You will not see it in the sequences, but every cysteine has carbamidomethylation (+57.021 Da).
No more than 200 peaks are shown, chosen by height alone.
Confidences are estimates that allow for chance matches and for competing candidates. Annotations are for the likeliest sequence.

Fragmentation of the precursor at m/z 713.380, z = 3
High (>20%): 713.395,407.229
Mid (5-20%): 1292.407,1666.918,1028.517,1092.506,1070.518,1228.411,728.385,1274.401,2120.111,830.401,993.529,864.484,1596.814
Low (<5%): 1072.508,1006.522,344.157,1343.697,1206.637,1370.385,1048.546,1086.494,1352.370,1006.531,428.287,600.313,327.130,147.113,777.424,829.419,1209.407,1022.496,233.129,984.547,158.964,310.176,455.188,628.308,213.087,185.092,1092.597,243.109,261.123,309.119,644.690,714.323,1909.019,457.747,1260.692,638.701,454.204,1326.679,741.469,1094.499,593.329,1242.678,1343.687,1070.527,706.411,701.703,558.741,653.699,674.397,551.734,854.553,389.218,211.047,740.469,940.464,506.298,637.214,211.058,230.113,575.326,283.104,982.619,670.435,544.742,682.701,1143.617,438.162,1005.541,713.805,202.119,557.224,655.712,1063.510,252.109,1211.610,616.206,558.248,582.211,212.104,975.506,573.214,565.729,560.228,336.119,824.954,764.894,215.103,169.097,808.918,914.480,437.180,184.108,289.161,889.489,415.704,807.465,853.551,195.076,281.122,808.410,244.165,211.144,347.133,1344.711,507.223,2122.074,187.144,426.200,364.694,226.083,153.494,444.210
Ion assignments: y1 +K (147.113), y2 +Y (310.176), y3 +P (407.229), y4 +V (506.298), y5 +S (593.329), y6 +L (706.411), y7 +T (807.465), y8 +G (864.484), y9 +E (993.529), y10 +V (1092.597), y11 +N (1206.637), y12 +H (1343.697), y15 +PLL (1666.918), y17 +NQ (1909.019), y18^2+ +T (1005.541), b2 +QT (230.113), b3 +N (344.157), y3-H2O (389.218), y9-H2O (975.506), y12-NH3 (1326.679), y15-H2O^2+ (824.954), b2-H2O (212.104), b2-NH3 (213.087), b3-NH3 (327.130), b4-H2O (454.204), b4-NH3 (455.188), b7-H2O (777.424), b8-H2O (914.480), b8-H2O^2+ (457.747), b14-NH3^2+ (764.894), b15-NH3^2+ (808.410), a2 (202.119), internal PLLHN (575.326), internal PLLHNV (674.397), b15-NH3^2+ M+1 (808.918), y12 M+1 (1344.711)
Rank 1: QTNQPLLHNVEGTLSVPYK (secure)
Mods: none; Elemental formula: C95H152N26O30; Monoisotopic mass: 2137.1168 Da; Matched intensity: 26%; Bonds covered: 16 of 18; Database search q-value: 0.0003; Source protein: Uncharacterized protein (NVIE_014350, A0A060HQ49); Protein positions: 101-119; Precursor neutral mass: 2137.118 Da; Stretches of unproven order: P5-L7

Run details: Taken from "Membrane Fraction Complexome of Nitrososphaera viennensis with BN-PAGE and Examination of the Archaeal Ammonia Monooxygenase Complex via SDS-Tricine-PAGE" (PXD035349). Sampled organism(s): Nitrososphaera viennensis EN76. Sample details: strain: EN76; material: membrane fraction; medium: freshwater medium with ammonium chloride and pyruvate; setting: continuous bioreactor culture; extract: n-dodecyl-beta-D-maltoside solubilised membrane proteins, gel bands. Protease: trypsin. The instrument used was Q Exactive HF. Charge deconvolution was applied to those fragments whose charge was readable.